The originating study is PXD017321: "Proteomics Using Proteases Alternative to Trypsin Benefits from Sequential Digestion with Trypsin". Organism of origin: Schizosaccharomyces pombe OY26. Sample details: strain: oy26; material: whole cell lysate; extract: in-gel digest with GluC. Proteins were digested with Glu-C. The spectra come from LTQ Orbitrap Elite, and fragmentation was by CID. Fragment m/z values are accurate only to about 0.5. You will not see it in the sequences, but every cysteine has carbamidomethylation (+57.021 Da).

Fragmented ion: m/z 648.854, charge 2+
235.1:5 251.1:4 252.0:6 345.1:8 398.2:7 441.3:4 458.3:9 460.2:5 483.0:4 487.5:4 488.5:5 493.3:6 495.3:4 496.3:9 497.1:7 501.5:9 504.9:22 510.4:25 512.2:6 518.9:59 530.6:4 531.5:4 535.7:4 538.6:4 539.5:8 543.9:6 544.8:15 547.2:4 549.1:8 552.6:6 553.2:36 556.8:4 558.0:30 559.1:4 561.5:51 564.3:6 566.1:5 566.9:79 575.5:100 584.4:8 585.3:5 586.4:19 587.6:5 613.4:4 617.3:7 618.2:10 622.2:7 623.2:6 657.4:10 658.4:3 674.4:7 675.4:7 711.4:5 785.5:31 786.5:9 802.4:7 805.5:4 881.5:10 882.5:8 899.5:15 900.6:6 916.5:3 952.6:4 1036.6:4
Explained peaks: 398.2 y3; 512.2 y4; 711.4 y6; 952.6 y8; 345.1 b3; 458.3 b4; 586.4 b5; 657.4 b6; 785.5 b7; 899.5 b8; 1036.6 b9; 518.9 b9 2+; 575.5 b10 2+; 495.3 y4-NH3; 441.3 b4-NH3; 881.5 b8-H2O; 658.4 b6 M+1; 786.5 b7 M+1; 900.6 b8 M+1
Best hit: TSRIQAKNHLE, 99%
Molecular formula: C54H93N19O18
Monoisotopic mass: 1295.6946 Da
Matched intensity: 40%
Bond coverage: 8 of 10
Neutral mass: 1295.693 Da
Stretches of unproven order: T1-R3